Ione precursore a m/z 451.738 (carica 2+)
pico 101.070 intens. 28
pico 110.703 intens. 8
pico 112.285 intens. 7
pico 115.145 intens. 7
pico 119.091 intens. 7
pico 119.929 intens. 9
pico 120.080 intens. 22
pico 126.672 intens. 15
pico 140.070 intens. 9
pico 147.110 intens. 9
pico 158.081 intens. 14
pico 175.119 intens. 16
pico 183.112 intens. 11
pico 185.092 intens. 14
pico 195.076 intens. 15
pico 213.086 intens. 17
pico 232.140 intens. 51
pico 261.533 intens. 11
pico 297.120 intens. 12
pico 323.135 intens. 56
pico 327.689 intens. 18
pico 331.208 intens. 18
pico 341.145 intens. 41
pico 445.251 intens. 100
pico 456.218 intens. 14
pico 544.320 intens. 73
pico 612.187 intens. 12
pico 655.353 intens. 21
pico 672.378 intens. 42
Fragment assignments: {"175.12": "y_1", "232.14": "y_2", "331.21": "y_3", "445.25": "y_4", "544.32": "y_5", "672.38": "y_6", "655.35": "y_6-NH3", "213.09": "b_2-H2O", "341.15": "b_3-H2O", "101.07": "imm. Q"}
Interpretation: ETQVNVGR, 0.99
PTMs: none; Explained intensity: 60%; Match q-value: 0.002; Precursor neutral mass: 901.461 Da

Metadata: The material is from Mytilus edulis. Digested with trypsin. Instrument of acquisition: Orbitrap Fusion.